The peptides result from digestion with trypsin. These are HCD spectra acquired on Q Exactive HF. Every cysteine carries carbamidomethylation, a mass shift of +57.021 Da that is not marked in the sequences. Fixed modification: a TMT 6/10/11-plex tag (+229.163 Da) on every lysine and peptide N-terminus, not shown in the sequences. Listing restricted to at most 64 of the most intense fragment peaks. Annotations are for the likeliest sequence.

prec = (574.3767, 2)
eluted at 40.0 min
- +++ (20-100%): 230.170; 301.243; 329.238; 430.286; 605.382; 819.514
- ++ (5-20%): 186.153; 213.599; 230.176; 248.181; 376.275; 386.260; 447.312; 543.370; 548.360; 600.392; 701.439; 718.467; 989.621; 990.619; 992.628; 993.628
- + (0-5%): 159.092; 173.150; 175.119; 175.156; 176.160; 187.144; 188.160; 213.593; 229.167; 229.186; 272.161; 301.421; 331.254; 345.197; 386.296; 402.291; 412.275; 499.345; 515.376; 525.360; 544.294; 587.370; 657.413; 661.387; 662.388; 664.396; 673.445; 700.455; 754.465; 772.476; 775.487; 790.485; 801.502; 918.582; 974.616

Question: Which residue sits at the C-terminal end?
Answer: Lysine, symbol K.

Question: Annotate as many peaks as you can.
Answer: 376.275 = y1 +K, 447.312 = y2 +A, 548.360 = y3 +T, 605.382 = y4 +G, 718.467 = y5 +L, 819.514 = y6 +T, 329.238 = b1 +V, 430.286 = b2 +T, 543.370 = b3 +L, 600.392 = b4 +G, 701.439 = b5 +T, 772.476 = b6 +A, 587.370 = y4-H2O, 700.455 = y5-H2O, 801.502 = y6-H2O, 412.275 = b2-H2O, 525.360 = b3-H2O, 754.465 = b6-H2O, 301.243 = a1, 402.291 = a2, 515.376 = a3, 673.445 = a5, 272.161 = internal TLG, 230.170 = intact tag

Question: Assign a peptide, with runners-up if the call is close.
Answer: VTLGTAK (prob. 0.99)

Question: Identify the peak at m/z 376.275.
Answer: The peak at m/z 376.275 is y1: the last residue (K), charge 1+.

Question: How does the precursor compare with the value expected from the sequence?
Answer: That is an error of +0.9 ppm, since the calculated m/z is 574.3762.

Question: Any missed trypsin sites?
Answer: The peptide contains none.

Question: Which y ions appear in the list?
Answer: y1, y2, y3, y4, y5 and y6.